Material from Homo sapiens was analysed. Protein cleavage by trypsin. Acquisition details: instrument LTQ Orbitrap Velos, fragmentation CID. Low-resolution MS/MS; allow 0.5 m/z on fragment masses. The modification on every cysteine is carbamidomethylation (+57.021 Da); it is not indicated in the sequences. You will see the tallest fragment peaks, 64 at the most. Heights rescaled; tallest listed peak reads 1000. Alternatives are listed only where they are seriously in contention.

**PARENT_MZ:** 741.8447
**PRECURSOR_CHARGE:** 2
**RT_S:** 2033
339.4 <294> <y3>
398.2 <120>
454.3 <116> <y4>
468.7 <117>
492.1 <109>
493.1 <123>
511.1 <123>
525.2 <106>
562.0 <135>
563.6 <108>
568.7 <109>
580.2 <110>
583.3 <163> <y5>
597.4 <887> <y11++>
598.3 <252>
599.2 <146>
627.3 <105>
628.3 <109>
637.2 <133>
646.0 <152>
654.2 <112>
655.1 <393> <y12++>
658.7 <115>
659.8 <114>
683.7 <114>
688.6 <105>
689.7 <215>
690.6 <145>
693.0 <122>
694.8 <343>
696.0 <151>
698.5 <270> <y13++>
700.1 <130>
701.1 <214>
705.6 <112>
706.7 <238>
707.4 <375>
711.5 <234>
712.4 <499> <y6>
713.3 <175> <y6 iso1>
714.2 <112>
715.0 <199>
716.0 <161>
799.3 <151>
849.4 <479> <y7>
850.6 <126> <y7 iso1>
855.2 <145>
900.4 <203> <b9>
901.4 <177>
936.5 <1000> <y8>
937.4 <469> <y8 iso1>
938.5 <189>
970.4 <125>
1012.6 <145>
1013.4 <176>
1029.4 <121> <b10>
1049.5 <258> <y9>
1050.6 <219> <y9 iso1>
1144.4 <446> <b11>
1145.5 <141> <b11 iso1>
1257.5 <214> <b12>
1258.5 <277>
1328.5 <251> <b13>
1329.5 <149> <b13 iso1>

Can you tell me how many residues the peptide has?
The peptide has 14 residues.

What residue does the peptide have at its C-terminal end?
K, that is, lysine.

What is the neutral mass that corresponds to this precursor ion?
1481.675 Da, where the mass equals 2 times (m/z − 1.00728).

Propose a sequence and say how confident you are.
SSDGSLSHEEDLAK[+8.0142] 99%

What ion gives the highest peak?
It is y8 at m/z 936.5: the last 8 residues (SHEEDLAK), charge 1+.